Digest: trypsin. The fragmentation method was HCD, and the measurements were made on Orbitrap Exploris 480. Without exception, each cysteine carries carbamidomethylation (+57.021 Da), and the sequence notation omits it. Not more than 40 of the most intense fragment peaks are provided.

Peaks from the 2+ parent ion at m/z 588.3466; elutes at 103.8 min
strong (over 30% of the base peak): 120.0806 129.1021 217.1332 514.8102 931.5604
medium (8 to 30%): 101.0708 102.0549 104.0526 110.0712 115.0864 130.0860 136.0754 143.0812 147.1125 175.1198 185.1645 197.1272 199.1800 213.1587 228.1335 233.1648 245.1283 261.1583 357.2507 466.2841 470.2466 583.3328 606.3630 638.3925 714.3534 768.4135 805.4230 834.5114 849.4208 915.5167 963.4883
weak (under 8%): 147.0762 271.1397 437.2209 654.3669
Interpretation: FPPSLINIFK
Estimated probability: 90%
Chemical formula: C59H90N12O13
Share of listed intensity explained: 59%
Bonds covered: 4 of 9
Observed mass: 1174.679 Da
Peak annotations:
120.0806,imm(F)
129.1021,y1-H2O
130.0860,y1-NH3
147.1125,y1
217.1332,a2
228.1335,internal IN
233.1648,internal IF-CO
245.1283,b2
261.1583,internal IF
466.2841,y8++
514.8102,y9++
834.5114,y7
931.5604,y8
Another precursor seems to contribute: AAQLLNDLHVPFEMNALSAHR (4+), giving b2 143.0812, y1 175.1198, b3 271.1397, y4 470.2466, y5 583.3328, y6 654.3669, y7 768.4135